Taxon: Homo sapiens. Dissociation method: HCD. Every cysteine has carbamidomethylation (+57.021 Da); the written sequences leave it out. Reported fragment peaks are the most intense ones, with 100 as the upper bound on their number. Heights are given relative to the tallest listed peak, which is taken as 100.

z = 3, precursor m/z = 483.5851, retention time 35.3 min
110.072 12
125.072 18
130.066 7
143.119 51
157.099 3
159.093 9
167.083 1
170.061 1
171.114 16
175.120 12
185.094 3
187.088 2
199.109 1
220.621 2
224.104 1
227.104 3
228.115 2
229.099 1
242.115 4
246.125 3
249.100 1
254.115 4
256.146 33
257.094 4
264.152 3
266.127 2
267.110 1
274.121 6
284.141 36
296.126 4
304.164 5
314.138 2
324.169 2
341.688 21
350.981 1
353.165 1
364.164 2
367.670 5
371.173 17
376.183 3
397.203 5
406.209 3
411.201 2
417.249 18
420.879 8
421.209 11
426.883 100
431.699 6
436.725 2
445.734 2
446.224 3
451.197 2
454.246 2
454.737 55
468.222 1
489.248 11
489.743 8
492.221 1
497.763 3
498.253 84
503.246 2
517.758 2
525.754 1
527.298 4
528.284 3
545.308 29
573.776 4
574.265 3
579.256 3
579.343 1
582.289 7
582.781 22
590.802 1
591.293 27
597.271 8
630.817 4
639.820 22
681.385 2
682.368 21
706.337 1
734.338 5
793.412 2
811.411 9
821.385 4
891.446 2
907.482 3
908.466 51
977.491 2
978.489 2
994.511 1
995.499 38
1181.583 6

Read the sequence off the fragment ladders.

For precursor m/z 483.5851 and charge 3+: neutral mass 1447.733 Da.

We read the y series from the C-terminus, starting from water plus a proton (19.018):
y1 175.120: +156.102 = R
y2 304.164: +129.044 = tentatively E
y3 417.249: +113.085 = L/I
y4 545.308: +128.059 = Q
y5 682.368: +137.060 = H
y6 811.411: +129.043 = E
y7 908.466: +97.055 = P
y8 995.499: +87.033 = S
y9 1181.583: +186.084 = W
Between the last y ion and the whole peptide (MH+): 267.16 = residues not identified by this step

b series, N-terminal end first, starting from the mass of a proton (1.007):
b2 171.114: +170.107 = a mass that would fit A + V, or G + L/I
b4 454.246: +283.132 = a mass that would fit P + W

Given the precursor mass, the b ion at 171.114 and the y ion at 1181.583 break bonds that are 97.05 apart: P

Combined: {170.107}PWSPEHQL{129.044}R. These steps give only the mass of each gap. L = Leu or Ile.

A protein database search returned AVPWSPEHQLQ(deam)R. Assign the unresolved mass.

170.107: AV, 170.106 by calculation
129.044: Q(deam), 129.043 by calculation
Total: 1447.721 Da calculated, 1447.733 Da from the precursor.

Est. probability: 99%
Peak labels: 175.120 -> y1 | 304.164 -> y2 | 417.249 -> y3 | 545.308 -> y4 | 682.368 -> y5 | 341.688 -> y5 2+ | 811.411 -> y6 | 406.209 -> y6 2+ | 908.466 -> y7 | 454.737 -> y7 2+ | 995.499 -> y8 | 498.253 -> y8 2+ | 1181.583 -> y9 | 591.293 -> y9 2+ | 639.820 -> y10 2+ | 426.883 -> y10 3+ | 171.114 -> b2 | 454.246 -> b4 | 527.298 -> y4-H2O | 528.284 -> y4-NH3 | 397.203 -> y6-H2O 2+ | 891.446 -> y7-NH3 | 445.734 -> y7-H2O 2+ | 446.224 -> y7-NH3 2+ | 977.491 -> y8-H2O | 489.248 -> y8-H2O 2+ | 489.743 -> y8-NH3 2+ | 582.289 -> y9-H2O 2+ | 582.781 -> y9-NH3 2+ | 630.817 -> y10-H2O 2+ | 143.119 -> a2 | 157.099 -> internal SP-CO | 167.083 -> internal SP-H2O | 185.094 -> internal SP | 199.109 -> internal PE-CO | 227.104 -> internal PE | 246.125 -> internal WS-CO | 249.100 -> internal EH-H2O | 256.146 -> internal PW-CO | 266.127 -> internal HQ | 267.110 -> internal EH | 274.121 -> internal WS | 284.141 -> internal PW | 296.126 -> internal SPE-H2O | 314.138 -> internal SPE | 353.165 -> internal PWS-H2O | 364.164 -> internal PEH | 371.173 -> internal PWS | 451.197 -> internal SPEH | 492.221 -> internal PEHQ | 597.271 -> internal PWSPE | 110.072 -> imm H | 159.093 -> imm W | 978.489 -> y8-H2O M+1